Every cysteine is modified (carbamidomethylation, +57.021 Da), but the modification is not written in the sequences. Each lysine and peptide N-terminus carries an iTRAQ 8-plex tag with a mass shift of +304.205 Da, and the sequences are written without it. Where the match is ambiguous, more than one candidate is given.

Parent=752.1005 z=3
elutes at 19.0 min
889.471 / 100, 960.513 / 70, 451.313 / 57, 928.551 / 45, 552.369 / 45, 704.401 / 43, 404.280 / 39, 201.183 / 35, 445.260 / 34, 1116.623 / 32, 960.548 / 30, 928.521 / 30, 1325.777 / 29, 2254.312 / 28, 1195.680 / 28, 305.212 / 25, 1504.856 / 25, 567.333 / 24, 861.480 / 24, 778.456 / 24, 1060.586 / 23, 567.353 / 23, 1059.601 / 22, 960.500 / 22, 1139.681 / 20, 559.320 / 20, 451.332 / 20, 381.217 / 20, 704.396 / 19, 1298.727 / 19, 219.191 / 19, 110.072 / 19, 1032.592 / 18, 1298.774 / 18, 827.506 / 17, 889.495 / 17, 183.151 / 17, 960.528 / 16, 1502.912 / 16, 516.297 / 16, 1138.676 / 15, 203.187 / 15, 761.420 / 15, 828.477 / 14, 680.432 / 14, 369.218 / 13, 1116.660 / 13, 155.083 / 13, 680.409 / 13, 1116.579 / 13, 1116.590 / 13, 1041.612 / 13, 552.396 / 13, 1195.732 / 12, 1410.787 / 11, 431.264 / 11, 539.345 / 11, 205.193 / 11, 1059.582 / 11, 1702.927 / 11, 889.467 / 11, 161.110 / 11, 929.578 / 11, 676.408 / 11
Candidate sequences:
1. VYHGQAVGPITFQTK | 99%
Modifications: only the fixed ones | Formula: C90[13C]14H164N26[15N]2O27 | Stretches of unproven order: none
Marked peaks: [(889.471, "b5"), (451.313, "y1"), (928.551, "y5"), (552.369, "y2"), (704.401, "b3"), (404.280, "b1"), (1116.623, "b8"), (1195.680, "y8"), (305.212, "tag ion"), (567.353, "b2"), (1139.681, "y7 iso1"), (381.217, "b4^2+"), (110.072, "H immonium"), (827.506, "y4"), (960.528, "b6"), (1138.676, "y7"), (761.420, "b4"), (680.432, "y3"), (155.083, "int. GP"), (1041.612, "y6"), (1410.787, "b11-17"), (539.345, "a2"), (1059.582, "b7"), (1702.927, "b13"), (676.408, "a3")]

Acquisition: Sample organism: Arachis hypogaea. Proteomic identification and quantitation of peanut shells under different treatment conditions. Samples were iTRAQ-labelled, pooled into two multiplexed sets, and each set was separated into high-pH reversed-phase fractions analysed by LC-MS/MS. Sample details: run type: fraction series; material: shell; extract: high-pH reversed-phase peptide fraction; itraq channels: mixed treatment conditions. Peptides were produced with trypsin as the protease. Instrument = TripleTOF 5600.